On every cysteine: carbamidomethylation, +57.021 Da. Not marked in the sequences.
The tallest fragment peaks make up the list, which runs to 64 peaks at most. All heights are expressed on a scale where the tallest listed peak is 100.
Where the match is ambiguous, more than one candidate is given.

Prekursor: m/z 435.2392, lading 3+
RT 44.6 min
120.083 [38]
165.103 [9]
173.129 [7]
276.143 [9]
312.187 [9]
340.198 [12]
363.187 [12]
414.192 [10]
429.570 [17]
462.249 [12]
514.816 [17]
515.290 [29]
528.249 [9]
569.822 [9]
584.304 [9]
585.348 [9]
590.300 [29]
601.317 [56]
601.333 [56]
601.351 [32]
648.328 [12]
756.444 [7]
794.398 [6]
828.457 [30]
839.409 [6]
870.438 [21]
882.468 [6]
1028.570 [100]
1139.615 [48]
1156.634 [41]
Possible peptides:
1. FQSLNIPNKDK: 0.99
PTMs: none
Mass error: +2.0 ppm
Bonds covered: 5 of 10
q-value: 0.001
Precursor neutral mass: 1302.696 Da
Identified fragments:
immonium F 120.083
internal-PNK 340.198
p-NH3 3+ 429.570
y10-H2O 2+ 569.822
y5-NH3 584.304
b5 590.300
y5 601.333
y7 828.457
y9 1028.570
y10-NH3 1139.615
y10 1156.634

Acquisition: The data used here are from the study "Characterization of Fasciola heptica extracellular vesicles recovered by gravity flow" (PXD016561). Sample: Fasciola hepatica. The sample: material: extracellular vesicles from excretory-secretory products; time: adult stage, 5 h culture; extract: gravity flow dialysis isolation. Enzyme: trypsin.